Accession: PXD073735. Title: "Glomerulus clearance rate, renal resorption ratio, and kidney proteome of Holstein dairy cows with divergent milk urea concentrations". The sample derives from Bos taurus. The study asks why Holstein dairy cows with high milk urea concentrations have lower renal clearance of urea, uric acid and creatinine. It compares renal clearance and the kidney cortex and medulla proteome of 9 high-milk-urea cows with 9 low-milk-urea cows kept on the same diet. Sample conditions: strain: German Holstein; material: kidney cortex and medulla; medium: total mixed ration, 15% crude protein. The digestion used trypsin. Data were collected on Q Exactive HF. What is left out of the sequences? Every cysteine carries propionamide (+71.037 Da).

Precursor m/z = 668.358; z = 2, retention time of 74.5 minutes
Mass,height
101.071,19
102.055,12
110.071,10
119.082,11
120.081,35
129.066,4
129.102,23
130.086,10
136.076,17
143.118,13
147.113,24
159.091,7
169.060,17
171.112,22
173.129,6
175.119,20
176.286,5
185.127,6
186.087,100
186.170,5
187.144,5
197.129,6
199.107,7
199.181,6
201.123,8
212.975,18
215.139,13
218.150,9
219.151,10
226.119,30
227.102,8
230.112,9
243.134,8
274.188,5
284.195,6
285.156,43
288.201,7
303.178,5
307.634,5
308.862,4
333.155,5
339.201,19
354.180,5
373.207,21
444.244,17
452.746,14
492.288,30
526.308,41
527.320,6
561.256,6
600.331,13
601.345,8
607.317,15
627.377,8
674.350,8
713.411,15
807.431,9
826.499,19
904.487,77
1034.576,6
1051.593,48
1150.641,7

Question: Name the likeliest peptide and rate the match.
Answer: GQVFPTVN[Deamidated]GLFR [high]

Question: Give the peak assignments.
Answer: 175.119: y1 | 492.288: y4 | 607.317: y5 | 807.431: y7 | 904.487: y8 | 452.746: y8^2 | 186.087: b2 | 285.156: b3 | 169.060: b2-NH3 | 101.071: Imm-Q | 120.081: Imm-F

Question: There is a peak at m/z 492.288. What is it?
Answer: The signal at m/z 492.288 is annotated y4: the last 4 residues (GLFR), charge 1+.

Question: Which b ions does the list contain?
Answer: b2 and b3.

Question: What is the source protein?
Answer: Transcription elongation factor SPT6 (SUPT6H, A0A3Q1LVF3), residues 1498 to 1509.